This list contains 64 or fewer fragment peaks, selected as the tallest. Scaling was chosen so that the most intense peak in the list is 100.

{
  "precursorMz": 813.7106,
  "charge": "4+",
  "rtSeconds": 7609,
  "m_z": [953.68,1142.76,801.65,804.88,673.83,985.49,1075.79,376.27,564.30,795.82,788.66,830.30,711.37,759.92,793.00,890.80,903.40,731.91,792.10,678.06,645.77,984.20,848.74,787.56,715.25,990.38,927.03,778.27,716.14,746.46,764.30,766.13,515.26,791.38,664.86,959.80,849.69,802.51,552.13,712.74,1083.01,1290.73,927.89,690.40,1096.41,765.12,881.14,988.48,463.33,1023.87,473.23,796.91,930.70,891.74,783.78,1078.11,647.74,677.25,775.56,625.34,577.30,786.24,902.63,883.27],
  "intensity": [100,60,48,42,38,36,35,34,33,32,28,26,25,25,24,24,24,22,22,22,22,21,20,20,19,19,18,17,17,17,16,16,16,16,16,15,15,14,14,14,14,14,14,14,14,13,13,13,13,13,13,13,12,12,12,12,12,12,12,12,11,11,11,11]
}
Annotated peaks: y1 at 376.27; y2 at 463.33; y3 at 564.30; y4 at 677.25; y5 at 764.30; y11^2 at 673.83; y13^2 at 881.14; b15^2 at 953.68; b14-H2O^2 at 766.13; b13^2 or y5-H2O at 746.46; y16^2 or b17^2 at 1075.79
Best hit: (tmt)-ISTGGGASLEFLEGK(tmt)PM(ox)PGIASLTSK(tmt)
Estimated probability: 0.90
Next best: n/a
Formula: C136[13C]12H246N31[15N]3O44S
Theoretical neutral mass: 3250.8092 Da
Intensity explained: 24%
Backbone bonds with an ion: 7 of 25
Source protein: Phosphoglycerate kinase (PGK, A0SNX2)
Location: 374-399
Measured neutral mass: 3250.813 Da
Residues the ladder does not order: I1-E13, G14-K15, P16-A21

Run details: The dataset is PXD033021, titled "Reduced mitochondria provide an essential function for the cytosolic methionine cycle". Sampled organism(s): Paratrimastix pyriformis. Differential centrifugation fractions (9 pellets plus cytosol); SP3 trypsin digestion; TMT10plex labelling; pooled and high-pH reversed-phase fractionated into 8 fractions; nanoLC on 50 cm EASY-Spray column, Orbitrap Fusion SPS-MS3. Experimental condition: material: cells; tmt channels: differential centrifugation subcellular fractions (LOPIT). The protease here was trypsin. Tandem mass spectra were obtained on Orbitrap Fusion by means of CID fragmentation. Fragment m/z values are accurate only to about 0.5.